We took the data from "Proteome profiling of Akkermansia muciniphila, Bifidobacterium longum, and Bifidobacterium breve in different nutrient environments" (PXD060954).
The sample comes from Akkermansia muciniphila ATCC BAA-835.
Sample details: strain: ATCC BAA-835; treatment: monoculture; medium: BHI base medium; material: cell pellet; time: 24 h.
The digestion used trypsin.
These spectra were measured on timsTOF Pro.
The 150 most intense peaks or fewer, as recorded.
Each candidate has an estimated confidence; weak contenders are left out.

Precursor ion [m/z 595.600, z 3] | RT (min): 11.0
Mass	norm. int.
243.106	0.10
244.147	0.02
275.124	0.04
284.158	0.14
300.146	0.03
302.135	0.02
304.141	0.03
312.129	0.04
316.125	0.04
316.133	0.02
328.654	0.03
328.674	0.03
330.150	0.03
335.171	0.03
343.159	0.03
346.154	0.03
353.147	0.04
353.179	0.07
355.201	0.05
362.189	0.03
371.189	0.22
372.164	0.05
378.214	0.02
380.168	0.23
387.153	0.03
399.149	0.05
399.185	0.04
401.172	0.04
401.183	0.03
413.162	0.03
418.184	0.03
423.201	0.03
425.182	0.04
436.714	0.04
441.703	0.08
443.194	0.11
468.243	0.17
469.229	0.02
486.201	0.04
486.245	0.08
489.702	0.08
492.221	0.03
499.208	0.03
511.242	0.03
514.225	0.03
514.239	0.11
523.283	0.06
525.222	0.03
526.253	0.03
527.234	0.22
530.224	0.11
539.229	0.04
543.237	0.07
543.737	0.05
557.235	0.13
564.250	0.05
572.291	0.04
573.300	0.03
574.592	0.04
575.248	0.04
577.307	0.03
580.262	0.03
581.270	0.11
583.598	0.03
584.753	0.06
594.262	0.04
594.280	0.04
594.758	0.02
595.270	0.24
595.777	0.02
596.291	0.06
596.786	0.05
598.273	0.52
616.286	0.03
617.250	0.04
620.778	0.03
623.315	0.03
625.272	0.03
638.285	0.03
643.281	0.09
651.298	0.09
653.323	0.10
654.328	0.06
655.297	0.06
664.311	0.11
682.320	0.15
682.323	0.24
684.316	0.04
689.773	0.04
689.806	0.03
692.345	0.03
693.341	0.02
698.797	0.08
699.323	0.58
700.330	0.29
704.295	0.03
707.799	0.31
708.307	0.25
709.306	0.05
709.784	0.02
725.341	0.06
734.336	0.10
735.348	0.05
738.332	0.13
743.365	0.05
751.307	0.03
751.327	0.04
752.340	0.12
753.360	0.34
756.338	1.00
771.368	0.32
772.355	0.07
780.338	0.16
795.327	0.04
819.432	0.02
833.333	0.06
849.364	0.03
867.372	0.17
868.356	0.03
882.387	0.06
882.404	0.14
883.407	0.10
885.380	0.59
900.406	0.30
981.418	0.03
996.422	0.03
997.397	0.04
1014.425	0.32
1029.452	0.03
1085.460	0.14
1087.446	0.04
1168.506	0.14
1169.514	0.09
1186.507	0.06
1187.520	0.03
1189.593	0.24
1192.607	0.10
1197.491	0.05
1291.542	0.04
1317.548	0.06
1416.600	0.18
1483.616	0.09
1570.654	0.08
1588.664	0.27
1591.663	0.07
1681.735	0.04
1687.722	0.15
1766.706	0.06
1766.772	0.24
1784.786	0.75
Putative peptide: PVSSPMTAEEGTAFHHS [0.99]
PTMs: none; Formula: C76H113N21O27S; Bond coverage: 15 of 16; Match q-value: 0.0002; Organism: Akkermansia muciniphila; Observed mass: 1783.778 Da; Peptide ends: one end was not made by the enzyme; Residues the ladder does not order: H16-S17
Fragment matches:
| m/z | ion |
|---|---|
| 756.338 | y7 |
| 1784.786 | parent |
| 885.380 | y8 |
| 699.323 | y6 |
| 598.273 | y5 |
| 753.360 | b8-H2O |
| 771.368 | b8 |
| 1014.425 | y9 |
| 707.799 | y13 2+ |
| 900.406 | b9 |
| 700.330 | y6 M+1 |
| 1588.664 | y15 |
| 708.307 | y13 2+ M+1 |
| 682.323 | b7-H2O |
| 380.168 | y3 |
| 527.234 | y4 |
| 371.189 | b4 |
| 468.243 | b5 |
| 867.372 | y8-H2O |
| 1687.722 | y16 |
| 1085.460 | y10 |
| 284.158 | b3 |
| 882.404 | b9-H2O |
| 1168.506 | y11-H2O |
| 738.332 | y7-H2O |
| 581.270 | b6-H2O |
| 443.194 | y8 2+ |
| 530.224 | y15 3+ |
| 883.407 | b9-H2O M+1 |
| 243.106 | y2 |
| 1483.616 | y14-H2O |
| 1169.514 | y11-H2O M+1 |
| 1570.654 | y15-H2O |
| 698.797 | y13-H2O 2+ |
| 543.237 | y10 2+ |
| 353.179 | b4-H2O |
| 1186.507 | y11 |
| 1317.548 | y12 |
| 584.753 | y11-H2O 2+ |
| 543.737 | y10 2+ M+1 |
| 751.327 | y14 2+ |
| 275.124 | int HH |
| 1029.452 | b10 |
| 1187.520 | y11 M+1 |
| 401.183 | int PMTA |
| 996.422 | y9-H2O |
| 580.262 | y5-H2O |
| 387.153 | int AEEG |
| 302.135 | int TAE |
| 316.133 | int SPM |